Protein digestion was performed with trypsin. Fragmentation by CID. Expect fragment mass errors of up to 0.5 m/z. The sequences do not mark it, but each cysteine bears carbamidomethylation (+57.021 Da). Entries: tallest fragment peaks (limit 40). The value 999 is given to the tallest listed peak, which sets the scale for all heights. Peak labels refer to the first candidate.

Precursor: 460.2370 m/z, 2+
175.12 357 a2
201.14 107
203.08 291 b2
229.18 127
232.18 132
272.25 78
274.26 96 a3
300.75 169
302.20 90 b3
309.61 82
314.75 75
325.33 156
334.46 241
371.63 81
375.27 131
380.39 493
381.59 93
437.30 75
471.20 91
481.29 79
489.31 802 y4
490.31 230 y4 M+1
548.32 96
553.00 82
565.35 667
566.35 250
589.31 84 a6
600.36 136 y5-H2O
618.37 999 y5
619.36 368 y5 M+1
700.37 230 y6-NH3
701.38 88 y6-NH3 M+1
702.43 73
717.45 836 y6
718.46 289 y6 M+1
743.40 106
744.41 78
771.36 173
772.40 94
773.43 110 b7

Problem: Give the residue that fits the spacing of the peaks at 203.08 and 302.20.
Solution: The observed gap, 99.12, agrees with the residue mass of valine (V), 99.07.

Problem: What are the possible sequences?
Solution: AMVEEGRK
Probability correct: 95%